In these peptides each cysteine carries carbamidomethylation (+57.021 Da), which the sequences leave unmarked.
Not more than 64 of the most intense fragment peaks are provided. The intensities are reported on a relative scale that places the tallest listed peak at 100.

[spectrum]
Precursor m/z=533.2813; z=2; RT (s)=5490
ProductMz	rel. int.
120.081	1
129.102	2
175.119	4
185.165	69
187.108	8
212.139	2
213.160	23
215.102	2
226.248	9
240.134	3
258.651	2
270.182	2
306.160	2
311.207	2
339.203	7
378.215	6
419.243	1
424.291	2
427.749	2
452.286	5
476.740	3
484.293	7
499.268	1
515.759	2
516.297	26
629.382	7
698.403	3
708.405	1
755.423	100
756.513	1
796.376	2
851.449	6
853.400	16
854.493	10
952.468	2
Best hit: LVGS(ph)LPIMR (0.99)
Modified residues: phosphorylation on S4
Chemical formula: C44H81N12O14PS
Calculated monoisotopic mass: 1064.5454 Da
Error: +2.5 ppm
Matched intensity: 88%
Measured neutral mass: 1064.548 Da
Residues whose order the peaks leave open: none
Assigned peaks:
175.119	y1 +R
306.160	y2 +M
419.243	y3 +I
516.297	y4 +P
258.651	y4++
629.382	y5 +L
796.376	y6 +S(ph)
853.400	y7 +G
952.468	y8 +V
476.740	y8++
213.160	b2 +LV
270.182	b3 +G
499.268	y4-NH3
698.403	y6-H3PO4
755.423	y7-H3PO4
378.215	y7-H3PO4++
854.493	y8-H3PO4
427.749	y8-H3PO4++
339.203	b4-H3PO4
452.286	b5-H3PO4
185.165	a2
484.293	prec-H3PO4++

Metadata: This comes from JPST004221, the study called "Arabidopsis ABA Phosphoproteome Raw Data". The biological source of the sample is Arabidopsis thaliana. Phosphopeptides enriched by HAMMOC (hydroxy acid-modified metal oxide chromatography); label-free quantification by data-dependent acquisition on a Q Exactive. Recorded for this sample: strain: Col-0; genotype: wild type; material: root; treatment: abscisic acid (ABA); dose: 50 µM; time: 0 min; extract: phosphopeptide enrichment (HAMMOC). Proteolysis: trypsin. The spectra come from Q Exactive, and fragmentation was by HCD.